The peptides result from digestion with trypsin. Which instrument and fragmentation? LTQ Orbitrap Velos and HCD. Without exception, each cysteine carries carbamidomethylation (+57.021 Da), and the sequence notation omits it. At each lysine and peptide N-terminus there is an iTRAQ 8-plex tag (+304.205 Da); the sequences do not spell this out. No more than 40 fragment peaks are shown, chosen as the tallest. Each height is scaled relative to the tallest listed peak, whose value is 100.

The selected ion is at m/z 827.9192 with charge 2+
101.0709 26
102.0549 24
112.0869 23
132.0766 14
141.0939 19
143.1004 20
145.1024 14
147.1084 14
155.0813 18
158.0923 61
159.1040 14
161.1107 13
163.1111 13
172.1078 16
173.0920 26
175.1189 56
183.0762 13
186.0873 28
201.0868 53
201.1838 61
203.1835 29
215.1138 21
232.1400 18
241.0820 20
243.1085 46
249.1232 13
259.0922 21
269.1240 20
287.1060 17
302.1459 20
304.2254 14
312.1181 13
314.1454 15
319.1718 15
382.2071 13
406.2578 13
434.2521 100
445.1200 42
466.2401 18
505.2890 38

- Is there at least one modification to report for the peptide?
  No.

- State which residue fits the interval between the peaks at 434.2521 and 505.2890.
  They sit 71.0369 apart, and that matches alanine (A) (residue mass 71.0371).

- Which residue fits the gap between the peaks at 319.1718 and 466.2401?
  gap=147.0683; residue=phenylalanine (F); residue mass=147.0684

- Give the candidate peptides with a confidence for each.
  EALGGQAEEFSGR
Chance of being right: 99%

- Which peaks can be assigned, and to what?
  b1 434.2521
y1-NH3 158.0923
y1 175.1189
GGQ internal 243.1085
b2 505.2890
immonium Q 101.0709
immonium E 102.0549
immonium R-NH3 112.0869
y2-NH3 215.1138
y3-NH3 302.1459
y4 466.2401
y2 232.1400
GGQA internal 314.1454
y3 319.1718
a1 406.2578

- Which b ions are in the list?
  b1 and b2.

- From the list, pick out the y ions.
  y1, y2, y3 and y4.

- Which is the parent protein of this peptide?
  Cytochrome P450 (Cyp2s1, D4A820, Rattus norvegicus), residues 88 to 100.